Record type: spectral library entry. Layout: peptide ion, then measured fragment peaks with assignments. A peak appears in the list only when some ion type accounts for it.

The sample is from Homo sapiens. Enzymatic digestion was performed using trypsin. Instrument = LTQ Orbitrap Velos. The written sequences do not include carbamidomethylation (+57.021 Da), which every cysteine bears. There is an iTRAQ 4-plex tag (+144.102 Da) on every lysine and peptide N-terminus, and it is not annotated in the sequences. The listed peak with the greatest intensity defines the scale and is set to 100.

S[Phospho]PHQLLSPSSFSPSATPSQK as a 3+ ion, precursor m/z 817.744
120.081	15	imm. F
157.097	11	int. SP-CO
167.082	8	int. SP-H2O
185.092	15	int. SP
235.107	4	int. SF
238.119	7	int. PSA-H2O
254.114	19	int. SPS-H2O
256.130	7	int. PSA
272.124	9	int. SPS
273.205	3	y1-H2O
291.215	14	y1
302.181	8	y4^2+
312.109	7	b1
322.140	4	int. SSF
337.643	12	b4^2+
357.177	8	int. PSAT
394.185	13	b5^2+
401.270	4	y2-H2O
419.274	5	y2
450.727	4	b6^2+
471.262	5	y8-H2O^2+
480.269	13	y8^2+
485.238	23	b7-H2O^2+
494.242	9	b7^2+
506.225	5	int. PSSFS
506.306	10	y3
542.771	5	b8^2+
546.219	6	b3
576.304	7	b4-H3PO4
577.281	5	b9-H2O^2+
585.347	4	y4-H2O
603.359	100	y4
620.797	4	b10-H2O^2+
674.279	12	b4
689.390	7	b5-H3PO4
704.406	23	y5
775.444	12	y6
787.363	12	b5
802.470	11	b6-H3PO4
862.476	12	y7
900.447	18	b6
959.530	28	y8
969.467	18	b7-H2O
Posterior probability: 0.99

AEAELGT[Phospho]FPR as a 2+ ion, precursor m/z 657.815
112.087	9	imm. R-NH3
120.081	12	imm. F
145.108	54	whole tag
158.092	21	y1-NH3
175.119	54	y1
188.151	43	a1
201.087	11	int. EA
216.146	46	b1
255.145	78	y2-NH3
272.172	49	y2
317.195	26	a2
345.190	53	b2
388.232	11	a3
402.214	11	y3-NH3
416.227	62	b3
419.240	20	y3
502.275	13	y4-H3PO4
517.275	19	a4
527.256	5	b4-H2O
545.269	100	b4
559.299	41	y5-H3PO4
608.826	25	prec-H3PO4^2+
672.384	64	y6-H3PO4
715.374	8	b6
798.413	9	b7-H3PO4
801.431	22	y7-H3PO4
872.463	43	y8-H3PO4
1001.506	22	y9-H3PO4
Posterior probability: 0.99

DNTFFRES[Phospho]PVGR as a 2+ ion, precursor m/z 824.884
112.087	31	imm. R-NH3
120.081	22	imm. F
145.108	34	whole tag
157.105	9	y1-H2O
158.092	21	y1-NH3
169.134	32	int. PV-CO
175.119	95	y1
197.128	17	int. PV
215.114	19	y2-NH3
216.099	10	int. NT
232.141	52	y2
260.137	46	b1
374.181	17	b2
410.254	10	y4-H2O
428.262	100	y4
429.260	13	y4 iso1
447.237	9	a3
457.217	40	b3-H2O
475.226	17	b3
497.281	22	y5-H3PO4
562.268	16	b8-H3PO4^2+
594.300	21	a4
604.287	11	b4-H2O
622.296	21	b4
626.325	27	y6-H3PO4
646.331	38	y11-H3PO4^2+
769.369	11	b5
775.897	27	prec-H3PO4^2+
908.434	12	b6-NH3
Posterior probability: 0.99